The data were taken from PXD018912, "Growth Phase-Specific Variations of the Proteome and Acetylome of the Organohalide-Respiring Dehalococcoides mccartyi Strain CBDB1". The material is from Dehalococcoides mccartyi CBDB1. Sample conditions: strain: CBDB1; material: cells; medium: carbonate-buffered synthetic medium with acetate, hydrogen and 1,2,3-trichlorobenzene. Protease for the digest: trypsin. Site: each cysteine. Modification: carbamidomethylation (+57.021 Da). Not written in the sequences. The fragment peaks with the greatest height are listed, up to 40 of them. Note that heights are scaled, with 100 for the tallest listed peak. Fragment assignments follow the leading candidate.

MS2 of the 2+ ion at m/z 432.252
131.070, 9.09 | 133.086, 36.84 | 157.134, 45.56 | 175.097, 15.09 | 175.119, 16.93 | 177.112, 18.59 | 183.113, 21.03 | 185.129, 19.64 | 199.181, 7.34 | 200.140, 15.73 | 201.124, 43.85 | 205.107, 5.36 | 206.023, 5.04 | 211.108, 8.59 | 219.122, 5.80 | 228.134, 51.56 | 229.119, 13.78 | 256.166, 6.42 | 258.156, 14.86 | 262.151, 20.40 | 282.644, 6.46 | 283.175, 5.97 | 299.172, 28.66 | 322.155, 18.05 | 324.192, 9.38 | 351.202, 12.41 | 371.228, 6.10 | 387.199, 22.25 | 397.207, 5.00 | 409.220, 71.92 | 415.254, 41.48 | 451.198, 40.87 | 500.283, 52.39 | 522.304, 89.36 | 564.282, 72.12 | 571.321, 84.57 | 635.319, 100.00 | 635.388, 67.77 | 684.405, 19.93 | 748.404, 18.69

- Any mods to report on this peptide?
  Negative.

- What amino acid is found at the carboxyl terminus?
  Arginine, written R.

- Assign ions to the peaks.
  175.119: y1 | 262.151: y2 | 409.220: y3 | 522.304: y4 | 635.388: y5 | 229.119: b2 | 211.108: b2-18 | 324.192: b3-18 | 201.124: a2

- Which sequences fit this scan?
  #1 EVILFSR, probability 99%